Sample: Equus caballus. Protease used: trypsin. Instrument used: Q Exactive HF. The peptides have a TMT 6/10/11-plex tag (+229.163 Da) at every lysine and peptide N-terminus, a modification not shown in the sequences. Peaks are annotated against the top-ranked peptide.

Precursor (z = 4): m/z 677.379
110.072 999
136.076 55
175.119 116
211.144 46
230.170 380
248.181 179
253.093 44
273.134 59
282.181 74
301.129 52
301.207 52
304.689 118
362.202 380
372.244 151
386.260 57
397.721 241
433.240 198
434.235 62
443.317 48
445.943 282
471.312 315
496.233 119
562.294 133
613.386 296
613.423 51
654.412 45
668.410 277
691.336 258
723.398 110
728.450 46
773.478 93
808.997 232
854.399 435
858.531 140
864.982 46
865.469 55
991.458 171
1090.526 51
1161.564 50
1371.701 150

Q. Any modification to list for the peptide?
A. No modification to report.

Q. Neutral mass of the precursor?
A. 2705.487 Da, the result of (m/z minus 1.00728) times 4.

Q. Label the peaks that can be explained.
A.
- 175.119: y1 +R
- 434.235: y4 +ATS
- 562.294: y5 +Q
- 691.336: y6 +E
- 854.399: y7 +Y
- 991.458: y8 +H
- 496.233: y8^2
- 1090.526: y9 +V
- 1161.564: y10 +A
- 1371.701: y12 +PL
- 864.982: y13^2 +K
- 301.207: b1 +A
- 372.244: b2 +A
- 471.312: b3 +V
- 304.689: b4^2 +H
- 723.398: b5 +D
- 362.202: b5^2
- 397.721: b6^2 +A
- 865.469: b7 +A
- 433.240: b7^2
- 668.410: b9^2 +LK
- 445.943: b9^3
- 773.478: b11^2 +PL
- 808.997: b12^2 +A
- 858.531: b13^2 +V
- 273.134: y5-NH3^2
- 443.317: a3
- 211.144: int(PL)
- 253.093: int(HD)
- 282.181: int(PLA)
- 301.129: int(HY)
- 613.423: int(AALK)
- 110.072: immonium H
- 136.076: immonium Y
- 230.170: cleaved tag

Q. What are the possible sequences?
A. AAVHDAALKPLAVHYEQATSR
Confidence in the match: near certain, 99%

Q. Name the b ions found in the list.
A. b1, b2, b3, b4, b5, b6, b7, b9, b11, b12 and b13.

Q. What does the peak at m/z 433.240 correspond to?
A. Assignment for m/z 433.240: b7^2, i.e. the first 7 residues (AAVHDAA), charge 2+.